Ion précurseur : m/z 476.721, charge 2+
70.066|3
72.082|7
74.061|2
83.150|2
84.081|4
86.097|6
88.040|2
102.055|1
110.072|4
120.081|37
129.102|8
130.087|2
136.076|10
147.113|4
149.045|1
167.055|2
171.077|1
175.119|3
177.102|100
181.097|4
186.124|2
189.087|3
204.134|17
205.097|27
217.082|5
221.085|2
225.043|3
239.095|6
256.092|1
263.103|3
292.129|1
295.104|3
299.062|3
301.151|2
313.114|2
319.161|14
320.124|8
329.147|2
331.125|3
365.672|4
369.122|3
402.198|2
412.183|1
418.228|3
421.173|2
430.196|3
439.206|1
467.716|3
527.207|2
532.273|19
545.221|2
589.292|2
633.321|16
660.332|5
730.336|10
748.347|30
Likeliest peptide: GFDTGGVDGK [0.99]
Monoisotopic mass: 951.4298 Da | Cleavages seen: 7 of 9 | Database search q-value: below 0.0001 | Source protein: Lytic murein transglycosylase (Pden_2510, A1B503) | Position in protein: 374-383 | Organism: Paracoccus denitrificans | Observed mass: 951.427 Da | Residues whose order the peaks leave open: G1-F2
Matched peaks:
177.102	a_2
120.081	immonium F
748.347	y_8
205.097	b_2
532.273	y_6
204.134	y_2
633.321	y_7
319.161	y_3
730.336	y_8-18
320.124	b_3
129.102	y_1-18
72.082	immonium V
217.082	int. DT
84.081	immonium K-17
365.672	y_8-18(2+)
147.113	y_1
331.125	int. DTGG
189.087	int. DT-28
263.103	int. FD
467.716	precursor-18(2+)
418.228	y_4
186.124	y_2-18
301.151	y_3-18
421.173	b_4
329.147	int. GGVD
74.061	immonium T
88.040	immonium D
130.087	y_1-17
439.206	y_9-18(2+)
292.129	a_3

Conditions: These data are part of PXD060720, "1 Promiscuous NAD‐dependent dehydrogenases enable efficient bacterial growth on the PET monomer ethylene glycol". Species of origin: Paracoccus denitrificans SD1. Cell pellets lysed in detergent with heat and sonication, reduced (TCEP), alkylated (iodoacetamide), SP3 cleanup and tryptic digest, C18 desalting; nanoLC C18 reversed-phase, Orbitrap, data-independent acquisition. The sample: material: cells. The sample was digested using trypsin. The fragmentation method was HCD, and the measurements were made on Orbitrap Exploris 480.